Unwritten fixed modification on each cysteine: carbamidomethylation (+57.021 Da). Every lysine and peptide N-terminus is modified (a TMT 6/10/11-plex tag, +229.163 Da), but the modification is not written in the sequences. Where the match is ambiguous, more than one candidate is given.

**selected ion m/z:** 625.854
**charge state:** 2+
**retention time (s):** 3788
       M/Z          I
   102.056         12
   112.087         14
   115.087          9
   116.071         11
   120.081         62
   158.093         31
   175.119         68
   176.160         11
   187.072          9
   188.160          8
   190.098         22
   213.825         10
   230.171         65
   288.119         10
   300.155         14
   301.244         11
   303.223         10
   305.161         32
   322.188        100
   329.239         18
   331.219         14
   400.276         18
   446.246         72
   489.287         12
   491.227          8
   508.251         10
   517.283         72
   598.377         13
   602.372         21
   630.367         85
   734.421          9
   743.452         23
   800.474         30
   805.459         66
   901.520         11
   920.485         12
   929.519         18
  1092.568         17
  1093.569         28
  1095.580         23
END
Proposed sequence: TDALLGEFR [0.99]
PTMs: only the fixed ones
Theoretical neutral mass: 1249.6869 Da
Explained intensity: 81%
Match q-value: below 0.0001
Taxon: Mus musculus
Peak identities:
* 322.188 = y2
* 630.367 = b4
* 446.246 = b2
* 517.283 = b3
* 175.119 = y1
* 805.459 = y7
* 230.171 = cleaved tag
* 120.081 = imm(F)
* 305.161 = y2-NH3
* 158.093 = y1-NH3
* 800.474 = b6
* 743.452 = b5
* 602.372 = a4
* 929.519 = b7
* 300.155 = int(DAL)
* 112.087 = imm(R-NH3)
* 331.219 = b1
* 920.485 = y8
* 102.056 = imm(E)
* 489.287 = a3
* 901.520 = a7
* 508.251 = y4
* 303.223 = a1
* 734.421 = y6
* 187.072 = int(DA)
* 491.227 = y4-NH3

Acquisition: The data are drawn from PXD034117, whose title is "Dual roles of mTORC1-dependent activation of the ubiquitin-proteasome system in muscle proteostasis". Sample organism: Mus musculus. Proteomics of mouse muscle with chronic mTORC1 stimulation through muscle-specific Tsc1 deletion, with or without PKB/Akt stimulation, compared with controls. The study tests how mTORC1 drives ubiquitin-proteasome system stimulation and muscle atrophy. Experimental condition: material: skeletal muscle. The protease here was trypsin. Instrument | Q Exactive HF.